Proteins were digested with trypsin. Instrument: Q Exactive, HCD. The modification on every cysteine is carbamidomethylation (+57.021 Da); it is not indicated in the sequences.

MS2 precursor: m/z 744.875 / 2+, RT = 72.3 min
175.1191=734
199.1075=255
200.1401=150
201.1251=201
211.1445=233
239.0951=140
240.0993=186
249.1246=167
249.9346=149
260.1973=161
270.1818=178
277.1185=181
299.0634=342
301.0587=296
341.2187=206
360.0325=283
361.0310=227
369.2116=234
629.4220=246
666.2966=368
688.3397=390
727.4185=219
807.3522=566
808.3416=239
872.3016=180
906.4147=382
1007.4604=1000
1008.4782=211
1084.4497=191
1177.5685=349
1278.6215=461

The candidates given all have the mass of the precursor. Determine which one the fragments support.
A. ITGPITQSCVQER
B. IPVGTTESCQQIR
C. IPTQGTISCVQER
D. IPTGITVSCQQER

Best fit: D

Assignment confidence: 99%
Peak assignments: 175.1191 (y1); 199.1075 (internal PT); 201.1251 (internal TV); 211.1445 (b2); 341.2187 (a4); 369.2116 (b4); 688.3397 (y12^2); 807.3522 (y6); 906.4147 (y7); 1007.4604 (y8); 1177.5685 (y10); 1278.6215 (y11)